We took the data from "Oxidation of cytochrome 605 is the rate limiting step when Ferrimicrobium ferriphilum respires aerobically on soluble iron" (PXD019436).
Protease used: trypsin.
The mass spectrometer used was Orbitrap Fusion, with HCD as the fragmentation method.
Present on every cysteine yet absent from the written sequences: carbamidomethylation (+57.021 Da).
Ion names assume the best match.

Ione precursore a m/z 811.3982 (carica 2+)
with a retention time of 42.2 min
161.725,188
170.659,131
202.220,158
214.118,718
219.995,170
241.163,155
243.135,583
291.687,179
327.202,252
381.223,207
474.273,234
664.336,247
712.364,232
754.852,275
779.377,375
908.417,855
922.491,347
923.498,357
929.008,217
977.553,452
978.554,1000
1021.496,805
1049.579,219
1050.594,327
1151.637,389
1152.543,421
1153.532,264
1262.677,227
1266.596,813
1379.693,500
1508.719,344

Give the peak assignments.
{"y8": 908.42, "y11": 1266.60, "y9": 1021.50, "b2": 243.14, "y12": 1379.69, "y10": 1152.54, "y7": 779.38, "y13": 1508.72, "y13^2": 754.85, "y6": 664.34}

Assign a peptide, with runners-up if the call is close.
IELNMLEDFGVEGR (0.99)

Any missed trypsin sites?
Count: 0.

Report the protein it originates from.
Glucose-6-phosphate 1-dehydrogenase (zwf1, A0A0D8FXE6), residues 198 to 211.